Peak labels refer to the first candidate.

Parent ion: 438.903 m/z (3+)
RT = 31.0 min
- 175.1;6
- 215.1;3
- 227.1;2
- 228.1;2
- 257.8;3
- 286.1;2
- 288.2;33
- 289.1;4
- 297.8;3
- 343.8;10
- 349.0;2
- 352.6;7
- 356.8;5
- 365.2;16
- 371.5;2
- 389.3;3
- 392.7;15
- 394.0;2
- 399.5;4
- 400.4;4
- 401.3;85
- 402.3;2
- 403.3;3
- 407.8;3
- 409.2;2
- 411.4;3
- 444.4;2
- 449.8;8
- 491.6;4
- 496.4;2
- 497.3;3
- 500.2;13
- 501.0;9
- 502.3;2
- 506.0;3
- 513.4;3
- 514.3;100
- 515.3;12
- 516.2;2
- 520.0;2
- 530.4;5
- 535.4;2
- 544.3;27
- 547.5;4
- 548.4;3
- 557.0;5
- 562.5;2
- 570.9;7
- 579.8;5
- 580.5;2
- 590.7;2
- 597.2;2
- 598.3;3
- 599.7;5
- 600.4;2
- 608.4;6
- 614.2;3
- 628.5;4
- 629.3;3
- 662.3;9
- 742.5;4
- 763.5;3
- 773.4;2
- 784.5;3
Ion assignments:
m/z 175.1: y1 +R
m/z 288.2: y2 +L
m/z 514.3: y4 +PE
m/z 286.1: b2 +RE
m/z 530.4: b4 +ML
m/z 343.8: b5²⁺ +R
m/z 401.3: b6²⁺ +D
Best candidate: REMLRDPELR
Confidence: very high, 99%
Runners-up: none
Molecular formula: C54H95N19O17S
Calculated mass: 1313.6874 Da
Backbone bonds with an ion: 6 of 9
Neutral mass: 1313.687 Da

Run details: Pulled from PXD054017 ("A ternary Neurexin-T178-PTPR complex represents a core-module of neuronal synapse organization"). Organisms in this study: Mus musculus and Rattus norvegicus. The sample: material: brain membrane fraction; treatment: affinity purification with anti-XKR6; method: Orbitrap Elite, CID top10. Digested with trypsin. The fragmentation method was CID. Fragment masses are of low resolution, good to about 0.5 m/z.